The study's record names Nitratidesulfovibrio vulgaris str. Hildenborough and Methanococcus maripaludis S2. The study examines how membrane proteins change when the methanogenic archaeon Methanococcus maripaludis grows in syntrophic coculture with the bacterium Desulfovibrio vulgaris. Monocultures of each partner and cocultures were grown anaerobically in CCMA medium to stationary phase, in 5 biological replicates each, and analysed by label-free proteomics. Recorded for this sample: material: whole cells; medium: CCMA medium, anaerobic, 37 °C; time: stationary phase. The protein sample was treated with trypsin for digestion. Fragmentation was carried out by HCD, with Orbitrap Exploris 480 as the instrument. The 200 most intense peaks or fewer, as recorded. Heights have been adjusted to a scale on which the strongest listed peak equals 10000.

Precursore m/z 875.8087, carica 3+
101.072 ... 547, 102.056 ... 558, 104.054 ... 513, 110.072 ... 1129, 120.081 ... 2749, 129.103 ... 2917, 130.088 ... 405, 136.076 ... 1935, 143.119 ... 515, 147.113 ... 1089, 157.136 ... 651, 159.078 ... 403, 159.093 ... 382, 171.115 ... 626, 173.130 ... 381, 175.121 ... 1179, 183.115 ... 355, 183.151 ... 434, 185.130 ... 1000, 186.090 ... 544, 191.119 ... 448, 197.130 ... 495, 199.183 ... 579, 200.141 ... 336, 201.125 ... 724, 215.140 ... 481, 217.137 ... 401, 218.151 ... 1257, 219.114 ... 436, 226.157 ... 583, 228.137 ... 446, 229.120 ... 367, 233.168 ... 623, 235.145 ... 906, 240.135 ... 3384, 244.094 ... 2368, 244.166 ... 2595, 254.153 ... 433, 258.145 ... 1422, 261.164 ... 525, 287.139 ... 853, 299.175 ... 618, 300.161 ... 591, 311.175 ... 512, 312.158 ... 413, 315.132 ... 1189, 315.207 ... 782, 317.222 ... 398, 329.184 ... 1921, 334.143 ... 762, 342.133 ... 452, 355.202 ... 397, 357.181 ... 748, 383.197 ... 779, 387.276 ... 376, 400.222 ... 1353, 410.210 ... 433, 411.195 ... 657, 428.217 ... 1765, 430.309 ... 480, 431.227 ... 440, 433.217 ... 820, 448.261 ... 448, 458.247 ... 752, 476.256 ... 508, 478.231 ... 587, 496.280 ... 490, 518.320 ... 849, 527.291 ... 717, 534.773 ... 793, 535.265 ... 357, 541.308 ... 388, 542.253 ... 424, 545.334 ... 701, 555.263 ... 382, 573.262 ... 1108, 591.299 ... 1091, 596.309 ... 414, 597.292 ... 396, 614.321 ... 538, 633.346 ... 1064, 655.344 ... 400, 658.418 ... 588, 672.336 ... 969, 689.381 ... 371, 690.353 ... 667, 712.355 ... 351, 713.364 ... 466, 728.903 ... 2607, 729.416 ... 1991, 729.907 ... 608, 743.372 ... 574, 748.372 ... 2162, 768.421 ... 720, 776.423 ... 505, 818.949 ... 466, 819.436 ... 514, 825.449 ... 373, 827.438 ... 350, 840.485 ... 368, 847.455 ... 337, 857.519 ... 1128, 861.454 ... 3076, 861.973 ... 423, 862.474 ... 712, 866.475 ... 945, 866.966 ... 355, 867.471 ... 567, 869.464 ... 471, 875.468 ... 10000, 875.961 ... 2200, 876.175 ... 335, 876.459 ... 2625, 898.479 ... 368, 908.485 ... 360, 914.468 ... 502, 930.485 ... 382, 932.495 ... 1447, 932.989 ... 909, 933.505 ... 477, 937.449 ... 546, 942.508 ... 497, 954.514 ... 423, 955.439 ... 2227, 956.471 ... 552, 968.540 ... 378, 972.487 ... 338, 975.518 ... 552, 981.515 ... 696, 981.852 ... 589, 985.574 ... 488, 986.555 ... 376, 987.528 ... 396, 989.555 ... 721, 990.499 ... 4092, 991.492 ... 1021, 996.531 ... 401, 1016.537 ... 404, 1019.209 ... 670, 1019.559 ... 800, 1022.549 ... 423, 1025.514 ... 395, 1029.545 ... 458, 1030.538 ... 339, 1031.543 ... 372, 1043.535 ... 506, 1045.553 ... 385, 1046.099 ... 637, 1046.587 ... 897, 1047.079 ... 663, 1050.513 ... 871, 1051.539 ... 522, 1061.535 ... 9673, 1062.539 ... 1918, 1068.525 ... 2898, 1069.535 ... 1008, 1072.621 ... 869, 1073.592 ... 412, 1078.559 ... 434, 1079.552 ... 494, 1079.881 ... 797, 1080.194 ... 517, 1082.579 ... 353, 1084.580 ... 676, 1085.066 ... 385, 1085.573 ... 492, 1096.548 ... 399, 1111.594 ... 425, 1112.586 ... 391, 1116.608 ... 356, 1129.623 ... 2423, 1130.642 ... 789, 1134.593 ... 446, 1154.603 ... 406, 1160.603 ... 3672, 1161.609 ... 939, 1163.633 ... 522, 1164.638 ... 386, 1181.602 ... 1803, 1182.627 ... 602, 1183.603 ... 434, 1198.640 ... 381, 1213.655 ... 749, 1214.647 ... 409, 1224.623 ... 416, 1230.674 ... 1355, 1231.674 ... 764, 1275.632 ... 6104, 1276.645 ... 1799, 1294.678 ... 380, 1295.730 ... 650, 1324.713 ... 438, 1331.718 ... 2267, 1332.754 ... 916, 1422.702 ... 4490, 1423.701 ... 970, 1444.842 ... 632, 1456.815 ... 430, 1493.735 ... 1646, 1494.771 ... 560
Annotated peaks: 147.113: y_1+ +K, 218.151: y_2+ +A, 317.222: y_3+ +V, 430.309: y_4+ +L, 545.334: y_5+ +D, 658.418: y_6+ +L, 857.519: y_8+ +QA, 985.574: y_9+ +Q, 1072.621: y_10+ +S, 1129.623: y_11+ +G, 1230.674: y_12+ +T, 1331.718: y_13+ +T, 776.423: y_22+++, 186.090: b_2+ +QG, 299.175: b_3+ +I, 428.217: b_4+ +E, 527.291: b_5+ +V, 614.321: b_6+ +S, 955.439: b_9+ +PDE, 1068.525: b_10+ +I, 1181.602: b_11+ +L, 1294.678: b_12+ +I, 129.103: y_1-H2O+, 130.088: y_1-NH3+, 200.141: y_2-H2O+, 201.125: y_2-NH3+, 840.485: y_8-NH3+, 968.540: y_9-NH3+, 1213.655: y_12-NH3+, 410.210: b_4-H2O+, 411.195: b_4-NH3+, 596.309: b_6-H2O+, 597.292: b_6-NH3+, 937.449: b_9-H2O+, 1050.513: b_10-H2O+, 101.072: a_1+, 400.222: a_4+, 342.133: int(PDE), 102.056: imm E, 1069.535: b_10+ isotope, 1231.674: y_12+ isotope
ID: QGIEVSPDEILITTGSQQALDLVAK (99%)
Molecular formula: C114H193N29O41
Theoretical neutral mass: 2624.3909 Da
Mass error: +5.1 ppm
Explained intensity: 20%
Bond coverage: 20 of 24
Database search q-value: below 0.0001
Source protein: Aminotransferase, classes I and II (DVU_2364, Q729I6)
Residues: 83-107
Organism: Nitratidesulfovibrio vulgaris
Observed mass: 2624.404 Da
Residues the ladder does not order: Q1-G2, P7-E9, Q18-A19
Probable second peptide in the scan: GTVAFDVAELDDMVLR, charge 2, m/z 875.95; its peaks: 159.078: b_2+, 175.121: y_1+, 258.145: b_3+, 329.184: b_4+, 387.276: y_3+, 476.256: b_5+, 633.346: y_5+, 690.353: b_7+, 748.372: y_6+, 861.454: y_7+, 990.499: y_8+, 1061.535: y_9+, 1160.603: y_10+, 1275.632: y_11+, 1422.702: y_12+, 1493.735: y_13+